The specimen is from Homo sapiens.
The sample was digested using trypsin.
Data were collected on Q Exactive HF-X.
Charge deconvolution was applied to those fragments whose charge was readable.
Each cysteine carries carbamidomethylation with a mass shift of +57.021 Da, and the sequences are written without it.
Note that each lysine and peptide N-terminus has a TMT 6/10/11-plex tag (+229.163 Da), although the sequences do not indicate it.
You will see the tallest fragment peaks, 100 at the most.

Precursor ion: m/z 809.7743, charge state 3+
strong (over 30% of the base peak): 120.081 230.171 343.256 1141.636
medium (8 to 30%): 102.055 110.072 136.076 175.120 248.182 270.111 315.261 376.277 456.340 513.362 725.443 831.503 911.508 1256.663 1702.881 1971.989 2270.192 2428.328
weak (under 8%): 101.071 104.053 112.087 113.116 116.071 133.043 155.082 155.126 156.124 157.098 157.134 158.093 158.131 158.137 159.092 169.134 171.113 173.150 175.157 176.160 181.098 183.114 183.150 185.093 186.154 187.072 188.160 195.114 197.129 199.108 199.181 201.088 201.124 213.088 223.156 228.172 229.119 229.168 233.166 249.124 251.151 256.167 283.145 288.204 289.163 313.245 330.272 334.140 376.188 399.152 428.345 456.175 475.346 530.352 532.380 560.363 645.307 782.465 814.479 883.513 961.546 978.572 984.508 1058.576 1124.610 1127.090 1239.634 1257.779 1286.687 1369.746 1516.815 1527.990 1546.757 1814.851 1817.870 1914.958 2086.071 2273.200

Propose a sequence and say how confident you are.
LIGPDGEFLDYFGQNKR (99%)

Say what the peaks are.
230.17 = intact tag | 343.26 = b1 | 1141.64 = y7 | 120.08 = imm. F | 315.26 = a1 | 456.34 = b2 | 175.12 = y1 | 136.08 = imm. Y | 1971.99 = y15 | 1702.88 = y12 | 911.51 = b7 | 513.36 = b3 | 1256.66 = y8 | 725.44 = b5 | 102.06 = imm. E | 270.11 = int. GPD | 831.50 = y5 | 978.57 = y6 | 1286.69 = b10 | 1516.82 = y10 | 213.09 = int. PD | 814.48 = y5-17 | 782.47 = b6 | 1914.96 = y14 | 101.07 = imm. Q | 428.35 = a2 | 1058.58 = b8 | 1369.75 = y9 | 961.55 = y6-17 | 112.09 = imm. R-17 | 201.12 = int. LD-28 | 376.19 = int. FLD | 883.51 = a7 | 158.09 = y1-17 | 155.08 = int. GP | 187.07 = int. GE | 1239.63 = y8-17 | 229.12 = int. LD | 399.15 = int. PDGE | 532.38 = y2 | 185.09 = int. PD-28 | 1124.61 = y7-17 | 171.11 = int. IG | 334.14 = int. GEF

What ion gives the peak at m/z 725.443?
At m/z 725.443 the ion is b5, which denotes the first 5 residues (LIGPD), charge 1+.

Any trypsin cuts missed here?
n = 1; after K16.

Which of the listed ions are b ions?
b1, b2, b3, b5, b6, b7, b8 and b10.

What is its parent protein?
Protein SCO1 homolog, mitochondrial (SCO1, O75880), residues 266 to 282.